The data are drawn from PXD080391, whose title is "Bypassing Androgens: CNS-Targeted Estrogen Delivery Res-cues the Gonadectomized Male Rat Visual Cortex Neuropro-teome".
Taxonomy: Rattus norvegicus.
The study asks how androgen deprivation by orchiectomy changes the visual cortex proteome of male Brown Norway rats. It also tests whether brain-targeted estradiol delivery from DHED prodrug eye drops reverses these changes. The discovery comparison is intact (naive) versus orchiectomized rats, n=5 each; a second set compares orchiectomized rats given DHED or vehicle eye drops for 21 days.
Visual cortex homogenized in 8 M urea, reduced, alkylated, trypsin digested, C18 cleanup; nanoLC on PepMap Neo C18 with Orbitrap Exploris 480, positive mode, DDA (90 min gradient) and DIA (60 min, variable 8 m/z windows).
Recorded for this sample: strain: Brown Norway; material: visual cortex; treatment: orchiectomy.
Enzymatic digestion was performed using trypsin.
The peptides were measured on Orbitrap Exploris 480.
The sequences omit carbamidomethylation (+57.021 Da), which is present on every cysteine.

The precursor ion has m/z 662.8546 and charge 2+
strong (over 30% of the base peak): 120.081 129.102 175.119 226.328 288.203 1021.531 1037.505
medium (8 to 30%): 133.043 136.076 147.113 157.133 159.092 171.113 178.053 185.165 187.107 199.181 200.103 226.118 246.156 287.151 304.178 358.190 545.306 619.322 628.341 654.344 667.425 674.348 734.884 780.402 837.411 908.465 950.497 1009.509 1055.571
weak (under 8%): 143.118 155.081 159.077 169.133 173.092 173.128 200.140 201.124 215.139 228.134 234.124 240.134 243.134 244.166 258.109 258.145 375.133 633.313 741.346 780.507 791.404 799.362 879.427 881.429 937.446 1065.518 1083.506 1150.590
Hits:
  FRALYEQEIR (confidence 0.99)
Mods: none | Formula: C60H93N17O17 | Calculated mass: 1323.6935 Da | Precursor error: +0.8 ppm | Cleavages seen: 8 of 9 | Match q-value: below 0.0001 | Source protein: Neurofilament light polypeptide (Nefl, P19527) | Protein's organism: Rattus norvegicus | Stretches of unproven order: F1-R2
Annotated peaks: y(1)+ at 175.119, y(2)+ at 288.203, b(8)+ at 1037.505, y(8)+ at 1021.531, F immonium at 120.081, Y immonium at 136.076, b(2)-NH3+ at 287.151, a(8)+ at 1009.509, b(6)+ at 780.402, y(6)+ at 837.411, y(7)+ at 950.497, b(7)+ at 908.465, y(4)+ at 545.306, p-NH3++ at 654.344, y(5)+ at 674.348, b(2)+ at 304.178, b(3)-NH3+ at 358.190, b(9)+ at 1150.590